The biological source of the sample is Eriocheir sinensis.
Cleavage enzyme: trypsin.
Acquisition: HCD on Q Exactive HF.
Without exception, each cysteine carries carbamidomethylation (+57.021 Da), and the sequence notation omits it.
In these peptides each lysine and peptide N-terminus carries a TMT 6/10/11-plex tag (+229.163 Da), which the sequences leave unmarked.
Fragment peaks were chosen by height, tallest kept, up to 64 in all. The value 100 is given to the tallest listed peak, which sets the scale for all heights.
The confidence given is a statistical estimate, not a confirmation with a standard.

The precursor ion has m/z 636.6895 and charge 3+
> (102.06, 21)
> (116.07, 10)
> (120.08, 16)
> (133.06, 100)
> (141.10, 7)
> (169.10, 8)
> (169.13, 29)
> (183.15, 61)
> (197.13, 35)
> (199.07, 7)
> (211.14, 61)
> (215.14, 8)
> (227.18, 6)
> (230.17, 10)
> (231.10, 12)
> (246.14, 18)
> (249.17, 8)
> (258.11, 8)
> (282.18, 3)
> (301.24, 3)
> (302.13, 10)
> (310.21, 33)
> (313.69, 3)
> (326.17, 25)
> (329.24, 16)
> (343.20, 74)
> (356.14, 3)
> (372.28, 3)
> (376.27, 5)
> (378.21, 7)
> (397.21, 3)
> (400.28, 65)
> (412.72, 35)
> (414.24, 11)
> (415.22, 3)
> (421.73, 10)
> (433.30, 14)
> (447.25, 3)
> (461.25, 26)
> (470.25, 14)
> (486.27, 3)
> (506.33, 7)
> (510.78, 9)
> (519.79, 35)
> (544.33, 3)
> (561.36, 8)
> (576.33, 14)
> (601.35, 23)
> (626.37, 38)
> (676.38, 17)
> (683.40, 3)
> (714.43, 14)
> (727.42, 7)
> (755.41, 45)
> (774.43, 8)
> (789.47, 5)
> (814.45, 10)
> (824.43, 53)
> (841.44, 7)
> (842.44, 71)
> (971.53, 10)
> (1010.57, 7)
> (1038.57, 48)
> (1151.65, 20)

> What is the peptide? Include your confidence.
  VAPEESPVLLTEAPLN	99%

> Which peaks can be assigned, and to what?
ion	m/z
immonium E	102.06
y1	133.06
internal AP-28	141.10
internal AP	169.10
internal PV-28	169.13
internal PL-28	183.15
internal PV	197.13
internal PL	211.14
internal LT	215.14
internal LL	227.18
intact tag	230.17
internal TE	231.10
y2	246.14
internal APL	282.18
a1	301.24
internal TEA	302.13
internal PVL	310.21
y3-17	326.17
b1	329.24
y3	343.20
internal PEE	356.14
a2	372.28
y4-17	397.21
b2	400.28
y4	414.24
internal LTEA	415.22
b4	626.37
a5	727.42
b5	755.41
a6	814.45
b6-18	824.43
b6	842.44
a8	1010.57
b8	1038.57
b9	1151.65

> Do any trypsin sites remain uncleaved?
There are none.